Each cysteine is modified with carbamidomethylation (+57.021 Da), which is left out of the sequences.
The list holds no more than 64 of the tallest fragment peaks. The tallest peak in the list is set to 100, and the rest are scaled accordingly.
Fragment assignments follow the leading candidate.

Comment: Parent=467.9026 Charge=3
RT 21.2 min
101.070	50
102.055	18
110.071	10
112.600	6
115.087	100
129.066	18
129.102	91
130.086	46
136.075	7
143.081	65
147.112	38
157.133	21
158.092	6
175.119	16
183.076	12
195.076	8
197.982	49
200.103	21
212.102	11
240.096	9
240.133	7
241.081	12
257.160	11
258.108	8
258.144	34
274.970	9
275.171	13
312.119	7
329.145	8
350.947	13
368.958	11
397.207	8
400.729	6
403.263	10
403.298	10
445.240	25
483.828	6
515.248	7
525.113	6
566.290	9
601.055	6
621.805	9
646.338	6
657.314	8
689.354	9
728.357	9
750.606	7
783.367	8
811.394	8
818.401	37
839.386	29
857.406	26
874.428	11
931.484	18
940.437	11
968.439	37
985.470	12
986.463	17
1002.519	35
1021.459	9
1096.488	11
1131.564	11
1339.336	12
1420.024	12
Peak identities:
y(1) +K: 147.112
y(2) +Q: 275.171
y(5) +REE: 689.354
y(6) +E: 818.401
y(7) +I: 931.484
y(8) +A: 1002.519
y(9) +E: 1131.564
y(9)(2+): 566.290
b(2) +AA: 143.081
y(1)-H2O: 129.102
y(1)-NH3: 130.086
y(2)-H2O: 257.160
y(2)-NH3: 258.144
y(4)-H2O: 515.248
y(10)-NH3(2+): 621.805
y(11)-NH3(2+): 657.314
a(2): 115.087
internal AQE: 329.145
Imm-Q: 101.070
Imm-E: 102.055
Leading candidate: AAQEAIEREEQK 0.99
Chemical formula: C57H96N18O23; Calculated mass: 1400.6896 Da; Precursor error: -2.6 ppm; Observed mass: 1400.686 Da; Order not fixed by the main ion series: R8-E10

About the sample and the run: This one is from Schistosoma mansoni. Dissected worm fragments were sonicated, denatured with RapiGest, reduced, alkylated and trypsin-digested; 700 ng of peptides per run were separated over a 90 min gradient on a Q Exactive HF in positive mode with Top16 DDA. Conditions of this sample: material: esophageal fragment of adult worm; time: adult, 45 days after mouse infection. Cleaved with trypsin. Measurements were performed with Q Exactive HF as the instrument.